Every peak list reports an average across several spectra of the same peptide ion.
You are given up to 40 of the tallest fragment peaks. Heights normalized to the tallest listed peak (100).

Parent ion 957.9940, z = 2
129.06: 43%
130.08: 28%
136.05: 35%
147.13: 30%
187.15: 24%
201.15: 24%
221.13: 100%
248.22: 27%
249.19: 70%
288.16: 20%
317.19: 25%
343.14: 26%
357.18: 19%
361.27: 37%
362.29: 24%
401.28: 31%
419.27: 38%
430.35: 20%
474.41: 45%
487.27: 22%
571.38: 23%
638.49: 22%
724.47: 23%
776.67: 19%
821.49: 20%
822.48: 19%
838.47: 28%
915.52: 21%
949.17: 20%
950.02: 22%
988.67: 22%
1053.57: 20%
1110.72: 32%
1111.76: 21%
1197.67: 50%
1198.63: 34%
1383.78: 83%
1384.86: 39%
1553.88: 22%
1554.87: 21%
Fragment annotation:
y1 +K	147.13
y2 +T	248.22
y3 +L	361.27
y4 +I	474.41
y6 +SY	724.47
y7 +N	838.47
y9 +SQ	1053.57
y10 +G	1110.72
y11 +S	1197.67
y13 +GE	1383.78
y15 +GL	1553.88
b2 +TF	249.19
b3 +L	362.29
b4 +G	419.27
y1-H2O	129.06
y7-NH3	821.49
b4-H2O	401.28
b6-H2O	571.38
a2	221.13
p-H2O 2+	949.17
imm Y	136.05
y10 M+1	1111.76
y11 M+1	1198.63
y13 M+1	1384.86
Hits:
- TFLGLGESGSQNSYILTK (confidence 99%)
Mods: none; Explained intensity: 72%

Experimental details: Organism(s): Zea mays. How were the ions fragmented? By HCD. MS2 resolution: low (0.5 m/z tolerance).